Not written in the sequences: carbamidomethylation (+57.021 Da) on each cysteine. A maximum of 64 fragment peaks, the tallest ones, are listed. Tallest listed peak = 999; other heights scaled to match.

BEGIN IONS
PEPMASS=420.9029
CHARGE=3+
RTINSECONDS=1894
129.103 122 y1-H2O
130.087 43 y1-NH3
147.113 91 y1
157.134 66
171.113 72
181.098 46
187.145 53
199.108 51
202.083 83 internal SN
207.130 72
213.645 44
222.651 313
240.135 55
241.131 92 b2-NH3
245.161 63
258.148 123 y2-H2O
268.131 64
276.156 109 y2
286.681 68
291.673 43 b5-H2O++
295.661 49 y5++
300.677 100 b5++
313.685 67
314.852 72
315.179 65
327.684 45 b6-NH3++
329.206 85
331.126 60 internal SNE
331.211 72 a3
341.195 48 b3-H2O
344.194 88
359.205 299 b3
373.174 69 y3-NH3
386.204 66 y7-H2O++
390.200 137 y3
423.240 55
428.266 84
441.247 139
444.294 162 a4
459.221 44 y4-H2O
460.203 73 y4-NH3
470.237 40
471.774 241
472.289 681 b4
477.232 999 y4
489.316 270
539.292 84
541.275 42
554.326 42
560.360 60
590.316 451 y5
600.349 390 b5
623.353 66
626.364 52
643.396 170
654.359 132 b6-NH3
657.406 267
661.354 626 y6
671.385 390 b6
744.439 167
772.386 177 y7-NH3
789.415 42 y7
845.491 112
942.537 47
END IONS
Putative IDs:
  TRTLQALSNEK (prob. 99%)
Modifications: none
Calculated monoisotopic mass: 1259.6834 Da
Mass error: +2.8 ppm
Bonds covered: 8 of 10
Neutral mass: 1259.687 Da

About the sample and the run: Taxonomy: Homo sapiens. Proteins were subjected to digestion with trypsin. Precursors were fragmented using HCD.